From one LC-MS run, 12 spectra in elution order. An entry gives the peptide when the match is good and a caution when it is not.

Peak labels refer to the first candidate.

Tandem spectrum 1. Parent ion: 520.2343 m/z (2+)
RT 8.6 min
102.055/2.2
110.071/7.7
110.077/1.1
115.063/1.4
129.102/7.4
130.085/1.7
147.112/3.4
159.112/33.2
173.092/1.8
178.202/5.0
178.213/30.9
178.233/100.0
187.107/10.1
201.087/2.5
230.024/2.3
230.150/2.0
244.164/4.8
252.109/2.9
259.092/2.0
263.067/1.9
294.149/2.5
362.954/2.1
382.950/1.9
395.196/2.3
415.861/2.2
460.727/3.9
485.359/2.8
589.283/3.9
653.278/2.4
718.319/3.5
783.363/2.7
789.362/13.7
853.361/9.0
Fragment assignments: y1 +K (147.112), y2 +M(+15.99) (294.149), y3 +T (395.196), y5 +EE (653.278), y7 +AE (853.361), b2 +SV (187.107), y1-18 (129.102), y1-17 (130.085), y5-64 (589.283), y7-64 (789.362), a2 (159.112), a3 (230.150), imm. E (102.055)
Peptide matches:
  SVAEEETM(+15.99)K (0.90)
Precursor mass error: +0.1 ppm
Intensity explained: 34%
Bonds covered: 5 of 8
Termini: one end was not made by the enzyme

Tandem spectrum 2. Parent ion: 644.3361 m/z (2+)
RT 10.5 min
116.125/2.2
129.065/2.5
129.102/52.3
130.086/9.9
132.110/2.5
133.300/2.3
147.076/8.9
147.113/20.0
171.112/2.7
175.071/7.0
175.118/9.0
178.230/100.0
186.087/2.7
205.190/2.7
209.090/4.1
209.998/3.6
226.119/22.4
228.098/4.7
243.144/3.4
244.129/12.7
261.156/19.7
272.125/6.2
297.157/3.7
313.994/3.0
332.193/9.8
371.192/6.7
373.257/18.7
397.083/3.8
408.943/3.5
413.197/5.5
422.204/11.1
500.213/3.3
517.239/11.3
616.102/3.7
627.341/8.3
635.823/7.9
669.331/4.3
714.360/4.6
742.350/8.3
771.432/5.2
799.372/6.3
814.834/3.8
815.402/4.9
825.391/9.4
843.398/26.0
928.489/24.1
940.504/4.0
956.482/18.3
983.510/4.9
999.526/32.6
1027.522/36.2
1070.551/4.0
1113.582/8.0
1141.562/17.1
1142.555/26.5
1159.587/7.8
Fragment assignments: y1 +K (147.113), y2 +N (261.156), y3 +A (332.193), y7 (771.432), b2 +SS (175.071), b5 +ADR (517.239), b7 +PQ (742.350), b8 +T (843.398), b8^2 (422.204), b9 +L (956.482), b10 +A (1027.522), b11 +N (1141.562), y1-18 (129.102), y1-17 (130.086), y2-18 (243.144), y2-17 (244.129), b3-18 (228.098), b5-17 (500.213), b8-18 (825.391), b8-18^2 (413.197), a2 (147.076), a7 (714.360), a8 (815.402), a9 (928.489), a10 (999.526), precursor-17^2 (635.823)
Peptide matches:
  SSADRPQTLANK (0.99)
Precursor mass error: -0.2 ppm
Intensity explained: 57%
Bonds covered: 7 of 11
Termini: one end was not made by the enzyme

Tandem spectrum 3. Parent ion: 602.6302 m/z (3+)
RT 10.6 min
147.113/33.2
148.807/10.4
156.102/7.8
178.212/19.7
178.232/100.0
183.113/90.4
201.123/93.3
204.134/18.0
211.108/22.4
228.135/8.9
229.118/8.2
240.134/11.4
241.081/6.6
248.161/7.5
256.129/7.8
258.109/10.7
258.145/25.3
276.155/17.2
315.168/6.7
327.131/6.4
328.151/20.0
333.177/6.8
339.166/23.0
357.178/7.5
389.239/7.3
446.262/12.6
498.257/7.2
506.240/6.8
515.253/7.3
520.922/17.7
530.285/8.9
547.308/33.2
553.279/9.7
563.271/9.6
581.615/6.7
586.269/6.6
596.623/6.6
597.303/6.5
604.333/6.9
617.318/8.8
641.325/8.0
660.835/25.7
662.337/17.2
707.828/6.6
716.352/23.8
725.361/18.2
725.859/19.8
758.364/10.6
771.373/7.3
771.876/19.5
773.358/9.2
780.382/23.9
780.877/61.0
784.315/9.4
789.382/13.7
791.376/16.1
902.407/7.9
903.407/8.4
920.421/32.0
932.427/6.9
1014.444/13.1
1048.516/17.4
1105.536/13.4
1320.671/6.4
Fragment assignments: y1 +K (147.113), y2 +E (276.155), y3 +L (389.239), y4 +G (446.262), y5 +T (547.308), y6 +D (662.337), y7 +E (791.376), y8 +E (920.421), y9 +K(+57.02) (1105.536), y9^2 (553.279), y10^2 +K (617.318), y11 +S (1320.671), y11^2 (660.835), y12^2 +E (725.361), y13^2 +Q (789.382), b2 +EV (229.118), b3 +Q (357.178), y2-18 (258.145), y5-17 (530.285), y7-18 (773.358), y8-18 (902.407), y12-18^2 (716.352), y13-18^2 (780.382), y13-17^2 (780.877), b2-18 (211.108), b3-18 (339.166), a2 (201.123), precursor-18^3 (596.623), int. VQ (228.135), int. QE (258.109), int. K(+57.02)E (315.168), y12^2 isotope (725.859), y8-18 isotope (903.407)
Peptide matches:
  EVQESKK(+57.02)EEDTGLEK (0.45)
  EVQESK(+57.02)KEEDTGLEK (0.30)
  something unlisted (0.25)

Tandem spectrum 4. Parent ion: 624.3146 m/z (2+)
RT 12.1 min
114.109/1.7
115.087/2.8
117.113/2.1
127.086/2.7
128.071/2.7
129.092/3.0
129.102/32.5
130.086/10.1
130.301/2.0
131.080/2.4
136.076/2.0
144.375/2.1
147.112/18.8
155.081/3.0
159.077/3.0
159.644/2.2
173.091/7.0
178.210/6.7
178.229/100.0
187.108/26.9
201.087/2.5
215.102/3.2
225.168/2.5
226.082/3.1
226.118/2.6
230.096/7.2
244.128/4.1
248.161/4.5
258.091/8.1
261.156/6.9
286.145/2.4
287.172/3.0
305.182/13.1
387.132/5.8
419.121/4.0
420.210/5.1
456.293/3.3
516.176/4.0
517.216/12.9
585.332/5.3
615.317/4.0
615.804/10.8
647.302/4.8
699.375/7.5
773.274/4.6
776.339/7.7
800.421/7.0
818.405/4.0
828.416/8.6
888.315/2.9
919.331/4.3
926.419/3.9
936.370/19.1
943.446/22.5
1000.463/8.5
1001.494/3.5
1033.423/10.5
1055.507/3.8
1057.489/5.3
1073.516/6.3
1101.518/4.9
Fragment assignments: y1 +K (147.112), y2 +T (248.161), y3 +G (305.182), y4 +D (420.210), b4 (456.293), b5 +Q(+0.98) (585.332), b6 +N (699.375), b7 +E (828.416), b8 +D (943.446), b9 +G (1000.463), b10 +T (1101.518), y1-18 (129.102), y1-17 (130.086), y3-18 (287.172), y10-18 (1073.516), b8-17 (926.419), a7 (800.421), precursor-18^2 (615.317), precursor-17^2 (615.804)
Peptide matches:
  RISVQ(+0.98)NEDGTK (0.90)
  RISVQN(+0.98)EDGTK (0.05)
Precursor mass error: -0.6 ppm
Intensity explained: 37%
Bonds covered: 7 of 10

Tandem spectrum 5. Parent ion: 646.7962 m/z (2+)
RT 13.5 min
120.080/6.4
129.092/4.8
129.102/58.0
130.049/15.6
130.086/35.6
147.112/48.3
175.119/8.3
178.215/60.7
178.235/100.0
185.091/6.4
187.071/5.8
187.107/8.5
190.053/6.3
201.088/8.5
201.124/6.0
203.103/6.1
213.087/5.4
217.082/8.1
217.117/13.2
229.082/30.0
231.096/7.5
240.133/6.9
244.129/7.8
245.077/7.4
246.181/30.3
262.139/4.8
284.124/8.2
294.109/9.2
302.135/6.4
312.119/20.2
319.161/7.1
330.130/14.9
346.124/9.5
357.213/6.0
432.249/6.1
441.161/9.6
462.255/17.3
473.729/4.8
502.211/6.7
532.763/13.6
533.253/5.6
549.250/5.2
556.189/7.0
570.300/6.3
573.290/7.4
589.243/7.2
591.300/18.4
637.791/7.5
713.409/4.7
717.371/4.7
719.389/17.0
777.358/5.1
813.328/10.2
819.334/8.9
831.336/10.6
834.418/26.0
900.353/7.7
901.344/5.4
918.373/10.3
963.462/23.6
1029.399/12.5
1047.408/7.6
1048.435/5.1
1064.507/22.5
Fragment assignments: y1 +K (147.112), y2 +V (246.181), y4 +SE (462.255), y5 +E (591.300), y6 +K (719.389), y7 +D (834.418), y8 +E (963.462), y9 +T (1064.507), y9^2 (532.763), b2 +(+27.99)-AE (229.082), b3 +T (330.130), b7 (831.336), b8 +S (918.373), b9 +E (1047.408), y1-18 (129.102), y1-17 (130.086), y3-18 (357.213), y5-18 (573.290), b3-18 (312.119), b4-18 (441.161), b5-18 (556.189), b7-18 (813.328), b8-18 (900.353), b8-17 (901.344), b9-18 (1029.399), a2 (201.088), a3 (302.135), precursor-18^2 (637.791), int. ET-28 (203.103), int. ET-18 (213.087), int. ES (217.082), int. ET (231.096), int. DK (244.129), int. ED (245.077), int. TED (346.124), int. EDKE (502.211)
Peptide matches:
  (+27.99)-AETEDKESEVK (0.90)
Precursor mass error: -0.1 ppm
Intensity explained: 62%
Bonds covered: 9 of 10

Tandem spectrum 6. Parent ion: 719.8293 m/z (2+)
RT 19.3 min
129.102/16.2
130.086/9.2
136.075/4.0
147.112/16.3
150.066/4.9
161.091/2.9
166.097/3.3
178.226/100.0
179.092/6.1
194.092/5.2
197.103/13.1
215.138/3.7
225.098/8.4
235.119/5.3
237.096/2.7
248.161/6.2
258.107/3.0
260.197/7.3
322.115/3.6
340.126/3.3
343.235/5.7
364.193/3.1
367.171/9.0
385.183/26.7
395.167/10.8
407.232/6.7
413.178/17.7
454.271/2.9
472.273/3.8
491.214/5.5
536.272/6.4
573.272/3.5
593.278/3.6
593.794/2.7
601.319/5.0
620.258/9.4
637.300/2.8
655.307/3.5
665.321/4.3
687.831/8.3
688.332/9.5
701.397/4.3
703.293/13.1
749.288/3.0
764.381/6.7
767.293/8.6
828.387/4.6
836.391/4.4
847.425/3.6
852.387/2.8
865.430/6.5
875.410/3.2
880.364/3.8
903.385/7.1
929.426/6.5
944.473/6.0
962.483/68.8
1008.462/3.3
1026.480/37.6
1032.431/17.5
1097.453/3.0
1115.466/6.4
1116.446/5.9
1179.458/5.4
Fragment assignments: y1 +K (147.112), y2 +I (260.197), y3 +M(+15.99) (407.232), y4 +E (536.272), y5 +E (665.321), y6 +Y (828.387), y7 +T (929.426), y8 +P (1026.480), b4 (413.178), b8 (903.385), b9 +E (1032.431), b10 +M(+15.99) (1179.458), y1-18 (129.102), y1-17 (130.086), y3-64 (343.235), y4-64 (472.273), y5-64 (601.319), y6-64 (764.381), y7-64 (865.430), y8-64 (962.483), y8-18 (1008.462), y9-18^2 (573.272), b3-18 (258.107), b4-18 (395.167), b6-18 (593.278), b10-64 (1115.466), a2 (161.091), a4 (385.183), precursor-64^2 (687.831), int. PTYE (491.214), int. PTYEE (620.258), int. PTYEEM(+15.99) (767.293), imm. Y (136.075), precursor-64^2 isotope (688.332)
Peptide matches:
  TSSHPTYEEM(+15.99)IK (0.99)
Precursor mass error: -0.4 ppm
Intensity explained: 60%
Bonds covered: 8 of 11
Termini: one end was not made by the enzyme

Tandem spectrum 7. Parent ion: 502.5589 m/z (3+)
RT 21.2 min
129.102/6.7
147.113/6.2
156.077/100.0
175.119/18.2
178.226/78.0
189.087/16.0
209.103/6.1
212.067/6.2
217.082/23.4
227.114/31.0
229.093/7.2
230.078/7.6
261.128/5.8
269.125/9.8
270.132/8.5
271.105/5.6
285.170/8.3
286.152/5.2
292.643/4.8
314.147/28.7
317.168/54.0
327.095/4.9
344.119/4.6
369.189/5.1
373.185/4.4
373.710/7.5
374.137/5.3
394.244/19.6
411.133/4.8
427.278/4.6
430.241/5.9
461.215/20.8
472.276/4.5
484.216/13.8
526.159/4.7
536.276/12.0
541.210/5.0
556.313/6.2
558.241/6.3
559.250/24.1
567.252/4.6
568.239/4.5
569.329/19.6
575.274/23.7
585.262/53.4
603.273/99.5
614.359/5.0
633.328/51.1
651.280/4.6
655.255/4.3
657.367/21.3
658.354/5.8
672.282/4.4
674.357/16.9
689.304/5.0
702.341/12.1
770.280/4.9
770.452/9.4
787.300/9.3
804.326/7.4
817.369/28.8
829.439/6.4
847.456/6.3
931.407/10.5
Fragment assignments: y1 +H (156.077), y2 +A (227.114), y3 +S (314.147), y4 +F (461.215), y6 +NN (689.304), y7 +D (804.326), b2 +ER (286.152), b5 +TDT (603.273), b6 +V (702.341), b7 +D (817.369), b8 +N (931.407), y2-18 (209.103), y7-17 (787.300), b2-17 (269.125), b3-18 (369.189), b4-18 (484.216), b5-18 (585.262), a5 (575.274), int. TD-28 (189.087), int. TD (217.082), int. NN (229.093), int. DN (230.078), int. DNN (344.119), int. RTD (373.185)
Peptide matches:
  ERTDTVDNNFSAH (0.99)
Precursor mass error: +0.4 ppm
Intensity explained: 52%
Bonds covered: 9 of 12
Termini: one end was not made by the enzyme

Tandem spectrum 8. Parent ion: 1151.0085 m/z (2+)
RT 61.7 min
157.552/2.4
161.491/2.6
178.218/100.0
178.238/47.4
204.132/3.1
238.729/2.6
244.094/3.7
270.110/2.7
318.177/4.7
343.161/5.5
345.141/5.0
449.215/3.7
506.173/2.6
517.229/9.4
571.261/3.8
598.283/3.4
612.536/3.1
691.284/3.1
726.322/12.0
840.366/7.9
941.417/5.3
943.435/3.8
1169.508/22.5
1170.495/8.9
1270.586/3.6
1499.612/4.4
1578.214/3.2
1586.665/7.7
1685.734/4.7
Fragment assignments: y2 +GK (204.132), y3 +N (318.177), y4 +M (449.215), y7 +GGY (726.322), y8 +N (840.366), y9 +T (941.417), y11 +PM (1169.508), y14 +NS(+27.99)T (1499.612), y15 +S (1586.665), y16 +V (1685.734), b5 (517.229), b6-18 (598.283), int. NEV (343.161), int. TNE (345.141)
Peptide matches:
  ATTNEVVSNS(+27.99)TPMTNGGYMNGK (0.60)
  ATTNEVVSNST(+27.99)PMTNGGYMNGK (0.20)
  ATTNEVVS(+27.99)NSTPMTNGGYMNGK (0.10)

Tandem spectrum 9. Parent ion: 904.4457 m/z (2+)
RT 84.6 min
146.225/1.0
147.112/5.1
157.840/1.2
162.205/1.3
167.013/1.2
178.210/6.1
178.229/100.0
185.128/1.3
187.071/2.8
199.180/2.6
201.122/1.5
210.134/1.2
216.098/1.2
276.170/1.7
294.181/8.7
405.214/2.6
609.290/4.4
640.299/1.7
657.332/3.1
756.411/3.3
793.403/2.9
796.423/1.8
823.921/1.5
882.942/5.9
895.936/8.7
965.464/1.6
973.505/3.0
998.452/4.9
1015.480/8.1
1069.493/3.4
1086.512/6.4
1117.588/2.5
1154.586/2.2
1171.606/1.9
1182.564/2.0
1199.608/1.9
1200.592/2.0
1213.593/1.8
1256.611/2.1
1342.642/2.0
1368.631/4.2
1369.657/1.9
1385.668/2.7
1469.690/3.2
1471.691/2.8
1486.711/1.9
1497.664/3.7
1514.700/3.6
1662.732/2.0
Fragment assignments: y1 +K (147.112), y2 +F (294.181), y5 +GEE (609.290), y7 +AL (793.403), y9 +GD (965.464), b5 (657.332), b6 +V (756.411), b9 +SGD (1015.480), b10 +A (1086.512), b11 +L (1199.608), b12 +G (1256.611), b13 +E (1385.668), b14 +E (1514.700), y2-18 (276.170), y3-18 (405.214), b5-17 (640.299), b9-17 (998.452), b10-17 (1069.493), b11-17 (1182.564), b13-17 (1368.631), b14-17 (1497.664), a11 (1171.606), a14 (1486.711), precursor-17^2 (895.936)
Peptide matches:
  (+43.01)-RISQEVSGDALGEEFK (0.40)
  (+43.01)-RLSQEVSGDALGEEFK (0.40)
  something unlisted (0.20)

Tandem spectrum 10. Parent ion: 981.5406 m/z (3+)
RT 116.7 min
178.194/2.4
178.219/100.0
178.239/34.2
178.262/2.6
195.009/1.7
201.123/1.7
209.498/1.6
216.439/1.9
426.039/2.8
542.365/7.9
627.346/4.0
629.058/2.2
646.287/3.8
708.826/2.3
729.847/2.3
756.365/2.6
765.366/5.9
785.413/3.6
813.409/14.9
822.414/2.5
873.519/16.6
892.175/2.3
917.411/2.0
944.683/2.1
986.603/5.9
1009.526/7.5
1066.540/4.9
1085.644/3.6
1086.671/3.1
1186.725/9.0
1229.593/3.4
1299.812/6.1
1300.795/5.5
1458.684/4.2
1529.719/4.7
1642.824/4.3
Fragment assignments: y5 (542.365), y8 +PSF (873.519), y9 +L (986.603), y11 +SI (1186.725), y12 +I (1299.812), b5 (627.346), b7 +GE (813.409), b9 +PV (1009.526), b10 +G (1066.540), b13 +YND (1458.684), b13^2 (729.847), b14 +A (1529.719), b14^2 (765.366), b15 +L (1642.824), b14-18^2 (756.365), a7 (785.413), int. PVGYND (646.287)
Peptide matches:
  ILREDGEPVGYNDALISILPSFPGIKK at M+1 (0.45)
  ILREDGEPVGYNDALITVLPSFPGIKK at M+1 (0.45)

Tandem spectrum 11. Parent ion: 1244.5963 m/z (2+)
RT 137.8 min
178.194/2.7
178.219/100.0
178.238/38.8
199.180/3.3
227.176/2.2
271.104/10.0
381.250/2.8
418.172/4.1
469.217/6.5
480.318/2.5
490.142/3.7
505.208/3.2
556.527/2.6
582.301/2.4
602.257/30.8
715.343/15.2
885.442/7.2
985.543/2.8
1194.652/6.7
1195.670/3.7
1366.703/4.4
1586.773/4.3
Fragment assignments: y2 +HD (271.104), y3 +F (418.172), y4 +S (505.208), y5 +P (602.257), y6 +L (715.343), y8 +AV (885.442), y11 +PLV (1194.652), y13 +GD (1366.703), y15 +GY (1586.773), b2 +LL (227.176), a2 (199.180), int. PLVA (381.250), int. PSFH (469.217), int. PLVAV (480.318)
Peptide matches:
  LLSDDGDSVGYGDPLVAVLPSFHD (0.90)
Precursor mass error: -1.0 ppm
Intensity explained: 40%
Bonds covered: 10 of 23
Termini: one end was not made by the enzyme

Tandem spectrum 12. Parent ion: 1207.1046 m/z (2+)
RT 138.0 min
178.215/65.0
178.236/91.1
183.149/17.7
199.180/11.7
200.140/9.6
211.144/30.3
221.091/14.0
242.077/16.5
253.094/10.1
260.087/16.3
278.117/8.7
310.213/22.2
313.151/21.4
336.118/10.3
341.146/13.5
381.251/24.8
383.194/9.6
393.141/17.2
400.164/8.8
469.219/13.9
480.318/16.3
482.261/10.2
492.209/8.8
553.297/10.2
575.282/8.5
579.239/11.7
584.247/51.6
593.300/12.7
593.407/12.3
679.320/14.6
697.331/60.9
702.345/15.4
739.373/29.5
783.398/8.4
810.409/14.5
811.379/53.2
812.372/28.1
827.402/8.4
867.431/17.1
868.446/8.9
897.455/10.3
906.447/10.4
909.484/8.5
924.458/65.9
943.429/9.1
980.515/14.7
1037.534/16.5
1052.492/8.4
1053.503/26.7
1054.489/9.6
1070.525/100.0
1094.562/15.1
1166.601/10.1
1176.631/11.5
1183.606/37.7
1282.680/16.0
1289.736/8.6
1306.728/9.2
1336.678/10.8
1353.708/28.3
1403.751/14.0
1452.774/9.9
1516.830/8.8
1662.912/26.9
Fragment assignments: y6 (739.373), y9 +PSF (1070.525), y10 +L (1183.606), y11 +V (1282.680), y12 +A (1353.708), y13 +V (1452.774), y15 +PL (1662.912), b3 +GDS (260.087), b6 +VGY (579.239), b18^2 (906.447), y9-17 (1053.503), y12-17 (1336.678), y17-17^2 (909.484), b3-18 (242.077), b4-18 (341.146), b18-18^2 (897.455), int. PLV (310.213), int. YGD (336.118), int. PLVA (381.251), int. GDPL (383.194), int. GYGD (393.141), int. PSFH (469.219), int. PLVAV (480.318), int. PSFHD (584.247), int. PSFHDI (697.331)
Peptide matches:
  GDSVGYGDPLVAVLPSFHDINIQ (0.90)
Precursor mass error: -0.6 ppm
Intensity explained: 45%
Bonds covered: 10 of 22
Termini: one end was not made by the enzyme

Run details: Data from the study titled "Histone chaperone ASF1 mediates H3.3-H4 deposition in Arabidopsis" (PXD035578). Source organism: Arabidopsis thaliana. The study asks whether the Arabidopsis histone chaperone ASF1 works with the HIRA (H3.3) or CAF-1 (H3.1) deposition pathway. Immunoprecipitation-mass spectrometry of tagged ASF1A and ASF1B from inflorescences identified interacting proteins, alongside genetic, chromatin and transcriptomic analyses of asf1 mutants. The sample: strain: Col-0; method: IP-MS, 140 min gradient, Orbitrap. The protease used was trypsin. The data were collected using HCD fragmentation.